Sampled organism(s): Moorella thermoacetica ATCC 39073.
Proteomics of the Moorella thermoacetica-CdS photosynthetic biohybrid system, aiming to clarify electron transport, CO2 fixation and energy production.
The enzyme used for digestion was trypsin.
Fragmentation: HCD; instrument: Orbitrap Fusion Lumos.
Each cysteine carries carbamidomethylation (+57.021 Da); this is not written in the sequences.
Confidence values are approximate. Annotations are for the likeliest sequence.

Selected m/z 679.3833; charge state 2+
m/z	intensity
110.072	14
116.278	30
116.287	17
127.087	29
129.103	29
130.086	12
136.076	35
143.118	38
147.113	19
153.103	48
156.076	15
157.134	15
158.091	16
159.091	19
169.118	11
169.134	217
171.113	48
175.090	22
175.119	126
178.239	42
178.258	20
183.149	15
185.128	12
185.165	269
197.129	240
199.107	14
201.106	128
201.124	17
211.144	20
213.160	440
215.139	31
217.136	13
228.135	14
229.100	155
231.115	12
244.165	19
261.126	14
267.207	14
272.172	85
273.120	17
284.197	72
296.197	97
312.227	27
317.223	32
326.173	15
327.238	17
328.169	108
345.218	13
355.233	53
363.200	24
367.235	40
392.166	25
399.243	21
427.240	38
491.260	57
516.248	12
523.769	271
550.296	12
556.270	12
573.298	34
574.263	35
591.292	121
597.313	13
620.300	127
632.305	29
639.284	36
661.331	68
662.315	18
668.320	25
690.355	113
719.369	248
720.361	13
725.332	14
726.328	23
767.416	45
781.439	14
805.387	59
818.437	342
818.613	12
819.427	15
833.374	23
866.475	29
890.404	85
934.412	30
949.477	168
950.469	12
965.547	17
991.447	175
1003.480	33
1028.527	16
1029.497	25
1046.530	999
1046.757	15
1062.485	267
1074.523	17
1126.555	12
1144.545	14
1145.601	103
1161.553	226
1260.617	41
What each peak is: y1+ +R (175.12), y3+ +TS (363.20), y4+ +Q (491.26), y5+ +E (620.30), y6+ +V (719.37), y7+ +V (818.44), y8+ +M (949.48), y9+ +P (1046.53), y9++ (523.77), y10+ +V (1145.60), y10++ (573.30), b2+ +VL (213.16), b3+ +V (312.23), y1-NH3+ (158.09), y9-H2O+ (1028.53), y9-NH3+ (1029.50), a2+ (185.17), int(VP-CO) (169.13), int(VP) (197.13), int(PM-CO) (201.11), int(PM) (229.10), int(MV) (231.12), int(VPM) (328.17), int(VPMV) (427.24)
Call: VLVPMVVEQTSR - secure, 99%
Formula: C59H104N16O18S; Theoretical neutral mass: 1356.7435 Da; Share of listed intensity explained: 60%; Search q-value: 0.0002; Measured neutral mass: 1356.752 Da; Order not shown by the fragments: V1-L2, T10-S11